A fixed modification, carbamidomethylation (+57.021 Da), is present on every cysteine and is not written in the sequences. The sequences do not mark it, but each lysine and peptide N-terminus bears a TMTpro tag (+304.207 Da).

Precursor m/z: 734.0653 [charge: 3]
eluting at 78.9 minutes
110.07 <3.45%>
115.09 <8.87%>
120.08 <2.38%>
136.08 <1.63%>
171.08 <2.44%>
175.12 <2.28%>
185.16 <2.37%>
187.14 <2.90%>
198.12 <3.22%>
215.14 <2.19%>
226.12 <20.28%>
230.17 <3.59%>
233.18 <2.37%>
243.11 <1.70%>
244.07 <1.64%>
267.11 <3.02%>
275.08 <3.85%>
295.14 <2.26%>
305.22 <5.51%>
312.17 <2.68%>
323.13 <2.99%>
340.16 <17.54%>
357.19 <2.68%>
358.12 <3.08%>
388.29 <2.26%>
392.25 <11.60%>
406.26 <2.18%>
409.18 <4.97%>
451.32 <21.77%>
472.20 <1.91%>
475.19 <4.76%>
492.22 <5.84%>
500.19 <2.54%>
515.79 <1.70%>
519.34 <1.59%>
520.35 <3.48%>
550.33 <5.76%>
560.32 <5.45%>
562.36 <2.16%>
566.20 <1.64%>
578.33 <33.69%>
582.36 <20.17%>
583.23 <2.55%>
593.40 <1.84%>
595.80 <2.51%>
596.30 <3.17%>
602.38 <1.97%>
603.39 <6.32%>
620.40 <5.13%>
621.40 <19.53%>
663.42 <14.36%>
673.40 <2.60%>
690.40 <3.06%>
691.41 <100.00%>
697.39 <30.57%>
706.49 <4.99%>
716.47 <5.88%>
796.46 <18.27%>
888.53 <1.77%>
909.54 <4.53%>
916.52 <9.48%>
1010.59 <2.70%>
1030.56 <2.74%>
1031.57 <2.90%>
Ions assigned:
187.14: int. TL-CO
198.12: int. PQ-CO
215.14: int. TL
226.12: int. PQ
243.11: int. QN
275.08: int. NC
305.22: cleaved tag
340.16: int. PQN
392.25: b1
451.32: y1
500.19: int. PQNC
550.33: a2
560.32: b2-H2O
578.33: b2
582.36: y2
663.42: a3
673.40: b3-H2O
691.41: b3
697.39: y3
796.46: y4
888.53: a5
909.54: y5
916.52: b5
1010.59: y6
1030.56: b6
1031.57: b6+i
Match: SWLPQNCTLVDMK
Assignment confidence: 0.99
Molecular formula: C85[13C]14H160N20[15N]4O27S2
Error: +2.9 ppm
Matched intensity: 72%
Bond coverage: 11 of 12
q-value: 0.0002
From protein: Bifunctional phosphoribosylaminoimidazole carboxylase/phosphoribosylaminoimidazole succinocarboxamide synthetase (PAICS, P22234)

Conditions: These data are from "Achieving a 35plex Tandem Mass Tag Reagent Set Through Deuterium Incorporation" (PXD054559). Sample organism: Homo sapiens. Experimental condition: material: cells. Peptides were generated by digestion with trypsin. Fragment ions were generated by HCD.